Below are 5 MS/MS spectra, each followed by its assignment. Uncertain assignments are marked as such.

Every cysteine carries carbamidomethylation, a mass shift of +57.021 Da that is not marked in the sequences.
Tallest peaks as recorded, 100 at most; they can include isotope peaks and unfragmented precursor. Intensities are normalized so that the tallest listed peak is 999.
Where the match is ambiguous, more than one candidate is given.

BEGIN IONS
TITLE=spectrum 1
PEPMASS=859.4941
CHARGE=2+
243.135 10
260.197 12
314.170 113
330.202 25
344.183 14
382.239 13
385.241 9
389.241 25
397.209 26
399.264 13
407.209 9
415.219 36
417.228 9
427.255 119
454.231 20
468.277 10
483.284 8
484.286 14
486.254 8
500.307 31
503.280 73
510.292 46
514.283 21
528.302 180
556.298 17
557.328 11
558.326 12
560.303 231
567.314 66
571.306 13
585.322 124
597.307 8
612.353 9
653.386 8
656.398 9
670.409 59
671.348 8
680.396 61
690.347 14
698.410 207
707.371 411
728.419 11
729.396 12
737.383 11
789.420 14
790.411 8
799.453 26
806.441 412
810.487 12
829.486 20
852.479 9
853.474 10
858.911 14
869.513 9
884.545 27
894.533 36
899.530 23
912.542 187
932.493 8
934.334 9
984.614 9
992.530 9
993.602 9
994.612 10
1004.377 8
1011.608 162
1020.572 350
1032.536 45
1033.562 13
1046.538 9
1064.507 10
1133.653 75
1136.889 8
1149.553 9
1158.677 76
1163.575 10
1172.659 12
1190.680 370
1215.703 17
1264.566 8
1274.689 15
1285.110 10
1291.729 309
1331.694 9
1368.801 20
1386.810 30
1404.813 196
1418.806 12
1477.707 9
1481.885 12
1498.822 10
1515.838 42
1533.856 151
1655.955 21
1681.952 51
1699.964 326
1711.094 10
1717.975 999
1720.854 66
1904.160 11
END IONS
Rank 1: ALELTGLK[hydroxyisobutyryl]VFGNEIK - 90%
Calculated mass: 1716.9662 Da; Share of listed intensity explained: 82%; Source protein: Nucleolin (Ncl, P09405); Position in protein: 365-379; Order not shown by the fragments: A1-L2, I14-K15
Ions assigned: {"260.197": "y2", "389.241": "y3", "503.280": "y4", "560.303": "y5", "707.371": "y6", "806.441": "y7", "1020.572": "y8", "1133.653": "y9", "1190.680": "y10", "1291.729": "y11", "1404.813": "y12", "1533.856": "y13", "314.170": "b3", "427.255": "b4", "528.302": "b5", "585.322": "b6", "698.410": "b7", "912.542": "b8", "1011.608": "b9", "1158.677": "b10", "1215.703": "b11", "486.254": "y4-17", "690.347": "y6-17", "789.420": "y7-17", "558.326": "y9-18^2", "1172.659": "y10-18", "1274.689": "y11-17", "1386.810": "y12-18", "1515.838": "y13-18", "510.292": "b5-18", "567.314": "b6-18", "680.396": "b7-18", "894.533": "b8-18", "993.602": "b9-18", "500.307": "a5", "557.328": "a6", "670.409": "a7", "884.545": "a8", "1717.975": "precursor", "243.135": "int(LE)", "344.183": "int(ELT)", "385.241": "int(GLK[hydroxyisobutyryl])", "994.612": "b9-18 isotope"}

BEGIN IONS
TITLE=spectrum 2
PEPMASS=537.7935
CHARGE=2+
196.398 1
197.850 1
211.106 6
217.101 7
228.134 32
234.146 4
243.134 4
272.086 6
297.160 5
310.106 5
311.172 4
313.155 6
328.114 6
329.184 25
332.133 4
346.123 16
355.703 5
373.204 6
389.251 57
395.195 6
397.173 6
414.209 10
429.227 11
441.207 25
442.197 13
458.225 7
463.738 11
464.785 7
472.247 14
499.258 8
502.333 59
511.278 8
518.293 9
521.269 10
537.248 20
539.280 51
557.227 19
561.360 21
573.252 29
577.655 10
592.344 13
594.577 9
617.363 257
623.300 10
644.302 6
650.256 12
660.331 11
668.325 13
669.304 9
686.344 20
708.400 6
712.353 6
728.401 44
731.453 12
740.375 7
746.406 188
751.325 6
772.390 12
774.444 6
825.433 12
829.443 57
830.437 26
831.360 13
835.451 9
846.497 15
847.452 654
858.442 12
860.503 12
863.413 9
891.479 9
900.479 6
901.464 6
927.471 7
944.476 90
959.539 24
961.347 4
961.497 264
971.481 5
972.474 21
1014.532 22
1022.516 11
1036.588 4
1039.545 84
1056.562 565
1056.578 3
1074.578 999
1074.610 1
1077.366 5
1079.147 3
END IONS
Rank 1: LNTEDIK[hydroxyisobutyryl]R - 90%
Calculated mass: 1073.5717 Da; Share of listed intensity explained: 68%; Source protein: ATP-citrate synthase (Acly, Q91V92); Position in protein: 160-167; Order not shown by the fragments: K7-R8
Ions assigned: {"389.251": "y2", "502.333": "y3", "617.363": "y4", "746.406": "y5", "847.452": "y6", "961.497": "y7", "228.134": "b2", "329.184": "b3", "458.225": "b4", "573.252": "b5", "728.401": "y5-18", "829.443": "y6-18", "944.476": "y7-17", "472.247": "y7-18^2", "211.106": "b2-17", "311.172": "b3-18", "668.325": "b6-18", "669.304": "b6-17", "1074.578": "precursor", "328.114": "int(TED-18)", "346.123": "int(TED)"}

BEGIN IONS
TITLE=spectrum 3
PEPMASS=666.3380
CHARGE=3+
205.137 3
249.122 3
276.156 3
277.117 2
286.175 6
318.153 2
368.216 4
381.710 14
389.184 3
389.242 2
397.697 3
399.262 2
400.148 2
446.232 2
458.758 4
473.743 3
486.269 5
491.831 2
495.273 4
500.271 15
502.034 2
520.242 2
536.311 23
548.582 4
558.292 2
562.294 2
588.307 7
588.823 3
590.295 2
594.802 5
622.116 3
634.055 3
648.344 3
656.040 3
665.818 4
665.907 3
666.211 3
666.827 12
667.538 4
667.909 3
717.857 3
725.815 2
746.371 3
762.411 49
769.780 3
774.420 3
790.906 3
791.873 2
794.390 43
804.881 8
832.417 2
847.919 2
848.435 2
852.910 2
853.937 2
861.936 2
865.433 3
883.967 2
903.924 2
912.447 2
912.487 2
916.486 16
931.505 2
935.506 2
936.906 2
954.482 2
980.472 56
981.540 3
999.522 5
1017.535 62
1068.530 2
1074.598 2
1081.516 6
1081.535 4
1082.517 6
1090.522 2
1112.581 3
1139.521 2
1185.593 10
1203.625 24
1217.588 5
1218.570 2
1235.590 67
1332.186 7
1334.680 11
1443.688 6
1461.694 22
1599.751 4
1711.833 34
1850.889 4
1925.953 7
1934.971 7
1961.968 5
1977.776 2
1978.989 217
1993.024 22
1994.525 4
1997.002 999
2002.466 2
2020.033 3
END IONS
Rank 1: AK[hydroxyisobutyryl]IHPEPGTWEEFLEK - 40%
Ions assigned: {"276.156": "y2", "389.242": "y3", "794.390": "y6", "397.697": "y6^2", "980.472": "y7", "1081.516": "y8", "1235.590": "y10", "1711.833": "y14", "1925.953": "y15", "286.175": "b2", "399.262": "b3", "536.311": "b4", "762.411": "b6", "381.710": "b6^2", "916.486": "b8", "1017.535": "b9", "1203.625": "b10", "1461.694": "b12", "804.881": "b13^2", "1850.889": "b15", "389.184": "y6-17^2", "1217.588": "y10-18", "1218.570": "y10-17", "954.482": "y15-18^2", "999.522": "b9-18", "500.271": "b9-18^2", "1185.593": "b10-18", "1443.688": "b12-18", "852.910": "b14-17^2", "1997.002": "precursor", "1082.517": "y8 isotope"}

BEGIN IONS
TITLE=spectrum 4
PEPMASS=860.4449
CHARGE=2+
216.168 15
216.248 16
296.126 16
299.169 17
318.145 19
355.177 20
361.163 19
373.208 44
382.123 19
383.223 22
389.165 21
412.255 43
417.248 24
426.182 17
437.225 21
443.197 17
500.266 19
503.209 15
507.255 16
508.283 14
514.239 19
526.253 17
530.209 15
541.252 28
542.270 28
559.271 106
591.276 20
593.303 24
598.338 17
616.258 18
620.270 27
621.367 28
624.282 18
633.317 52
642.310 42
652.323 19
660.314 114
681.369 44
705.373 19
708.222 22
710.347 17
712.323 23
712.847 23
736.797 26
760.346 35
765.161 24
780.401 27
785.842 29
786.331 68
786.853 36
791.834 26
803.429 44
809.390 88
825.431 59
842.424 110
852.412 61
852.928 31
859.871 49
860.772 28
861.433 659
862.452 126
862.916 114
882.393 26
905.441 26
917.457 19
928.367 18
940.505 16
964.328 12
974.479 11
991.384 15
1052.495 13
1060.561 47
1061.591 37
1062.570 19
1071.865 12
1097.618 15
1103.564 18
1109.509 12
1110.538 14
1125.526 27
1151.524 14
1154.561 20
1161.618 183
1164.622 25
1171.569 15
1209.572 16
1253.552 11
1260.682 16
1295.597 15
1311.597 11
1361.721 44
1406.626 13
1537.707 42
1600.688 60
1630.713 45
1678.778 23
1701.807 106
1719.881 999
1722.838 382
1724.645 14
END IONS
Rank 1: SAAETVTK[Lactyl]GGIM[Oxidation]LPEK - 75%
Ions assigned: {"373.208": "y3", "633.317": "y5", "803.429": "y7", "1060.561": "y9", "1161.618": "y10", "1260.682": "y11", "1361.721": "y12", "681.369": "y12^2", "559.271": "b6", "660.314": "b7", "917.457": "b9", "974.479": "b10", "1097.618": "y10-64", "541.252": "b6-18", "642.310": "b7-18", "842.424": "b8-18", "1719.881": "precursor", "318.145": "int(GIM[Oxidation])"}

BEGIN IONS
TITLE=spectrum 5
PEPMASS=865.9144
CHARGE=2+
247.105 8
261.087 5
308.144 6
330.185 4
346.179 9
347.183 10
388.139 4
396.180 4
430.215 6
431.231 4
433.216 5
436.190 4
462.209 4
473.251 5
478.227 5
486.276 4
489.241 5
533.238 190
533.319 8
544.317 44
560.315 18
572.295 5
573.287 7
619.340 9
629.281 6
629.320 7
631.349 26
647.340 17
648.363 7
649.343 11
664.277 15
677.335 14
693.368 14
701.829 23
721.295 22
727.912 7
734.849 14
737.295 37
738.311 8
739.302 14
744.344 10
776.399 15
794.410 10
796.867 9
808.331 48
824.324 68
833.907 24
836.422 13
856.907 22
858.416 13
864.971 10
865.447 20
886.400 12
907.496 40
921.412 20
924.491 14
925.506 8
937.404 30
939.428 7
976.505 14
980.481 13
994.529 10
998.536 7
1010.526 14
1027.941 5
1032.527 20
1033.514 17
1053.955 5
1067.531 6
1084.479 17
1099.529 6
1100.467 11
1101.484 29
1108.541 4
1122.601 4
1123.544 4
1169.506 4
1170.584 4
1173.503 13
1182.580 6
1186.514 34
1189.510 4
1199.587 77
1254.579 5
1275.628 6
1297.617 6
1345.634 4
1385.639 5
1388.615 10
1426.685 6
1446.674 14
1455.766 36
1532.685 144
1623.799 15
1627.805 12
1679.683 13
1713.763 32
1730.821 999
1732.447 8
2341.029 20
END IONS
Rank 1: VVMK[hydroxyisobutyryl]SYLSGM[Oxidation]PECK - 90%
Calculated mass: 1729.8089 Da; Share of listed intensity explained: 64%; Source protein: AP-2 complex subunit mu (Ap2m1, P84091); Position in protein: 200-213; Order not shown by the fragments: G9-M10, E12-K14
Ions assigned: {"436.190": "y3", "533.238": "y4", "737.295": "y6", "824.324": "y7", "937.404": "y8", "1100.467": "y9", "1532.685": "y12", "330.185": "b3", "544.317": "b4", "631.349": "b5", "794.410": "b6", "907.496": "b7", "994.529": "b8", "1169.506": "y10-18", "776.399": "b6-18", "976.505": "b8-18", "833.907": "precursor-64^2", "856.907": "precursor-18^2", "1730.821": "precursor"}

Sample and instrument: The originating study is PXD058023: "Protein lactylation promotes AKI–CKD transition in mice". The sample was prepared from Mus musculus. Digested with trypsin. Instrument used: timsTOF Pro. Fragment m/z values are singly charged equivalents where a charge could be assigned, and as recorded otherwise.